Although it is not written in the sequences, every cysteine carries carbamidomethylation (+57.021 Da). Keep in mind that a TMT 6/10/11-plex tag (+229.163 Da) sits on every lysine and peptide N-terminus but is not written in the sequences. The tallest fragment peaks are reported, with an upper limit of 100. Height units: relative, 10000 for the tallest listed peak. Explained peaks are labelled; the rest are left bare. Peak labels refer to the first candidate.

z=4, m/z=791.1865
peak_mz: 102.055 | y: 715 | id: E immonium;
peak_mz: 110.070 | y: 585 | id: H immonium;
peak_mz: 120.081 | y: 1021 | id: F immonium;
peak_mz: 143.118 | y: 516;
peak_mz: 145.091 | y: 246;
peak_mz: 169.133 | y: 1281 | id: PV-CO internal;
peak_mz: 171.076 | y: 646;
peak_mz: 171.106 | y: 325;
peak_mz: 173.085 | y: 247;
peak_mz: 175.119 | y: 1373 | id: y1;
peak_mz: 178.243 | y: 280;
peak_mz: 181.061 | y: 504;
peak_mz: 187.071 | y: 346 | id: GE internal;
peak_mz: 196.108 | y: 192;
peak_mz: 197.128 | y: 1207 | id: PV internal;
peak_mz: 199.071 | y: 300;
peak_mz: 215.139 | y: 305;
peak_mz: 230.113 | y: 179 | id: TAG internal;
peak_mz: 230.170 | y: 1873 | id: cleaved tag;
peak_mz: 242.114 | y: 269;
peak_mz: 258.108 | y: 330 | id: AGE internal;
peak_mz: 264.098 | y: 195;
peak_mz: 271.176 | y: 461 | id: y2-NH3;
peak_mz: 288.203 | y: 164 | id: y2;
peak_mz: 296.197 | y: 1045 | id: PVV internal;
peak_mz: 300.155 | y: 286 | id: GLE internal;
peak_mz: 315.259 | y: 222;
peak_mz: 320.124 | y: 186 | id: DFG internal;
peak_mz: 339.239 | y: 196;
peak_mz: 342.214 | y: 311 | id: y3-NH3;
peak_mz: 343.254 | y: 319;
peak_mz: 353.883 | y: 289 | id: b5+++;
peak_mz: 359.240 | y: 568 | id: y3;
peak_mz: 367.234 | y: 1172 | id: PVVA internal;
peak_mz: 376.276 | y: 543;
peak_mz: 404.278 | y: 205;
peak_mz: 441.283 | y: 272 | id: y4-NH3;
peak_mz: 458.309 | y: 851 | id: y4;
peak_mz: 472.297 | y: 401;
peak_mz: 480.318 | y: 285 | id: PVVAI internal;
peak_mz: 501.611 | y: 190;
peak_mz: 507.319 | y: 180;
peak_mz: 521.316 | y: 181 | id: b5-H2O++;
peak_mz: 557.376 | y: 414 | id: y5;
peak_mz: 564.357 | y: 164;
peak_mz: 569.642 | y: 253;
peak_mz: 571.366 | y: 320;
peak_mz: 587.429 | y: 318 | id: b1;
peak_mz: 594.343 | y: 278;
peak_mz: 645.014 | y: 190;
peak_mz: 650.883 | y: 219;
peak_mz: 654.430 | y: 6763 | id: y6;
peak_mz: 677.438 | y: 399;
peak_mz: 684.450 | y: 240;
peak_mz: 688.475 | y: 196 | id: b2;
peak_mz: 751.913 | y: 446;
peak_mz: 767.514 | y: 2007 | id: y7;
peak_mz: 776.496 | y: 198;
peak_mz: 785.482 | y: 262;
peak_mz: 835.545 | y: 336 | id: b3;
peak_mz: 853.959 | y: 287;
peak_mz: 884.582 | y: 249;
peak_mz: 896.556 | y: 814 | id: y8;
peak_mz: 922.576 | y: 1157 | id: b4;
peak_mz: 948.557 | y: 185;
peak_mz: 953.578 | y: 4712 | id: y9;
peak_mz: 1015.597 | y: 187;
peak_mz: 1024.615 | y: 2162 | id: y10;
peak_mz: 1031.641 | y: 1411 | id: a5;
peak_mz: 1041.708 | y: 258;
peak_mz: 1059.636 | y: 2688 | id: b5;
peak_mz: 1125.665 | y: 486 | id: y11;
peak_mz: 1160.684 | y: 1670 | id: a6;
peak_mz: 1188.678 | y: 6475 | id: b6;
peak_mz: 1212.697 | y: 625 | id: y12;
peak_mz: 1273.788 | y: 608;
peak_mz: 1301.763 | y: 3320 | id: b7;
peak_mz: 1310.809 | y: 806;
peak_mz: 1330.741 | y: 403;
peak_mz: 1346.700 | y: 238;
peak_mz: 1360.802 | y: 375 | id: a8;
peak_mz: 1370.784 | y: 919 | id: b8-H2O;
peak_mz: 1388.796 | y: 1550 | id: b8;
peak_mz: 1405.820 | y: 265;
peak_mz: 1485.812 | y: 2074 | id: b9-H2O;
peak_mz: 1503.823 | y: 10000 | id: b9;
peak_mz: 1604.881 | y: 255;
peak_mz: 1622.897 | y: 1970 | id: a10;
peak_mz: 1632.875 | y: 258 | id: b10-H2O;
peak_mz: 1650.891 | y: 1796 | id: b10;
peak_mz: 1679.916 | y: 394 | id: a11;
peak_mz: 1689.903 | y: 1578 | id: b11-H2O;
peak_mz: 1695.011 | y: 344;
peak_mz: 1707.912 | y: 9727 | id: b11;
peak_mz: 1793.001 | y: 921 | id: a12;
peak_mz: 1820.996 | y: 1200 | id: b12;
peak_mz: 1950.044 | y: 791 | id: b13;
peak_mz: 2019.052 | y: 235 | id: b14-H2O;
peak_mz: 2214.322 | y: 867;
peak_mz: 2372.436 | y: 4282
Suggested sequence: KTFSHELSDFGLESTAGEIPVVAIR, 99%
Modifications: only the fixed ones | Molecular formula: C137[13C]8H231N33[15N]2O43 | Matched intensity: 82% | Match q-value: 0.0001

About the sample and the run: Sample organism: Homo sapiens. The sample: material: secretome (cell culture supernatant). The protease used was trypsin. The experiment used Q Exactive as its mass spectrometer.